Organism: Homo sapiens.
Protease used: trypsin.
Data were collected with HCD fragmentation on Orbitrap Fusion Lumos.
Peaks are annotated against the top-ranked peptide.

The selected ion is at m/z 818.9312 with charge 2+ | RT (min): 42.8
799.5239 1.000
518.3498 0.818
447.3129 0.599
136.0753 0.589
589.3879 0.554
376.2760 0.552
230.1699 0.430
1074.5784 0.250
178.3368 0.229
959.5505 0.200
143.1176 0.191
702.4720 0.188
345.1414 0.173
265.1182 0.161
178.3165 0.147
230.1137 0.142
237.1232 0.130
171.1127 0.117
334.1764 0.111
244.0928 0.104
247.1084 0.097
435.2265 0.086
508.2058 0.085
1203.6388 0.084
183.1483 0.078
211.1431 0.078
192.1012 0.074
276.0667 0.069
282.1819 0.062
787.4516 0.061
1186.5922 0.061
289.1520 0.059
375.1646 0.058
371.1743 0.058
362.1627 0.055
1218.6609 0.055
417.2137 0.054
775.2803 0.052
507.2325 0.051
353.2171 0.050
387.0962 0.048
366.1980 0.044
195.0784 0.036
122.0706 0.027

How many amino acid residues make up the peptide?
A total of 13 residues.

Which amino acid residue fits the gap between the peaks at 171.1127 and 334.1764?
The gap comes to 163.0637. The residue that fits is tyrosine (Y), residue mass 163.0633.

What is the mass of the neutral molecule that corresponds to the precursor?
1635.848 Da, from (m/z − 1.00728) × 2.

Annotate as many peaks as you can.
m/z 376.2760: y1
m/z 447.3129: y2
m/z 518.3498: y3
m/z 589.3879: y4
m/z 702.4720: y5
m/z 799.5239: y6
m/z 959.5505: y7
m/z 1074.5784: y8
m/z 171.1127: b2
m/z 334.1764: b3
m/z 435.2265: b4
m/z 417.2137: b4-H2O
m/z 143.1176: a2
m/z 183.1483: int. PL-CO
m/z 211.1431: int. PL
m/z 230.1137: int. TQ
m/z 237.1232: int. YT-CO
m/z 244.0928: int. QD
m/z 247.1084: int. YT-H2O
m/z 265.1182: int. YT
m/z 276.0667: int. DC[Carbamidomethyl]
m/z 282.1819: int. PLA
m/z 345.1414: int. TQD
m/z 353.2171: int. PLAA
m/z 371.1743: int. C[Carbamidomethyl]PL
m/z 508.2058: int. YTQD
m/z 136.0753: Imm-Y
m/z 230.1699: intact tag

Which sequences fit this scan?
AVYTQDC[Carbamidomethyl]PLAAAK[TMT6plex]
Conf.: near certain, 99%
Next best: none